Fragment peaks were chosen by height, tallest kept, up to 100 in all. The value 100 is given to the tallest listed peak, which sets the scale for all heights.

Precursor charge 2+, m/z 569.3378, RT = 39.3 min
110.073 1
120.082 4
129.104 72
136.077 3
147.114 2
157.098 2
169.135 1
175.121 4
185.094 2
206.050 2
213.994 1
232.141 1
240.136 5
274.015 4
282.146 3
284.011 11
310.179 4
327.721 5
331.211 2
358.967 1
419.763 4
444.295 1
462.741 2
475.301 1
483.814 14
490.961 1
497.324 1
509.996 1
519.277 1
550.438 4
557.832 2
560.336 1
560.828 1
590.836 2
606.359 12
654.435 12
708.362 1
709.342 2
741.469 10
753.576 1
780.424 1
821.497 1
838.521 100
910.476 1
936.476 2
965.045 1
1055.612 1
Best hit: [Acetyl]-EKPSPLLVGR (99%)
Molecular formula: C51H88N14O15; Theoretical neutral mass: 1136.6554 Da; Precursor mass error: +5.0 ppm; Backbone bonds with an ion: 8 of 9; Observed mass: 1136.661 Da; Order taken from the database: P5-L6
Peak annotations: 129.104 (int. VG-28), 157.098 (int. VG), 175.121 (y1), 185.094 (int. PS), 232.141 (y2), 282.146 (b2-18), 327.721 (y6^2+), 331.211 (y3), 419.763 (y8^2+), 444.295 (y4), 475.301 (y9-17^2+), 483.814 (y9^2+), 560.336 (prec-18^2+), 560.828 (prec-17^2+), 654.435 (y6), 741.469 (y7), 821.497 (y8-17), 838.521 (y8)

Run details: Organism: Homo sapiens. Precursor fragmentation: HCD.